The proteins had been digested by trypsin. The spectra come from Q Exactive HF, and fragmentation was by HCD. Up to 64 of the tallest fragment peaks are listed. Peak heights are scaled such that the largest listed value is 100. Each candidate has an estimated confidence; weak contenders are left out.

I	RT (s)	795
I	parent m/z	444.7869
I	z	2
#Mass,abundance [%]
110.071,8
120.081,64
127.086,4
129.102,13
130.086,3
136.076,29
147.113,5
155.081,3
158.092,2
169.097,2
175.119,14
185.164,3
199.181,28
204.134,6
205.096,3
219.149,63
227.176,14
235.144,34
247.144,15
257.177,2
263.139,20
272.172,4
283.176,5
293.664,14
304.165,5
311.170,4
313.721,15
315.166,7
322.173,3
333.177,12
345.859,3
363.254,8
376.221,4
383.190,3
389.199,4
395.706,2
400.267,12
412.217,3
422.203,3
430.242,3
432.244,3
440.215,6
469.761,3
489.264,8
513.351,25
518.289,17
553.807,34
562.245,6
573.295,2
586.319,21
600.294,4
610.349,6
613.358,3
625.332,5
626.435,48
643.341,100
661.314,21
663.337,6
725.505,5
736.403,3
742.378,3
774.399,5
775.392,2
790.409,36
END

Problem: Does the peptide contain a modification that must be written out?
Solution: None.

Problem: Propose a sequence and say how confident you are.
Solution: YVILKPR - very strong, 99%

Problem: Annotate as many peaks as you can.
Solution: 136.076 imm Y, 158.092 y1-NH3, 175.119 y1, 235.144 a2, 257.177 y4^2, 263.139 b2, 272.172 y2, 313.721 y5^2, 363.254 y6^2, 376.221 b3, 400.267 y3, 513.351 y4, 626.435 y5, 725.505 y6
Likely co-fragmented peptide: VFGPGVEGK/2 at m/z 445.24, with 147.113 y1, 204.134 y2, 247.144 b2, 304.165 b3, 333.177 y3, 432.244 y4, 489.264 y5, 586.319 y6, 643.341 y7, 790.409 y8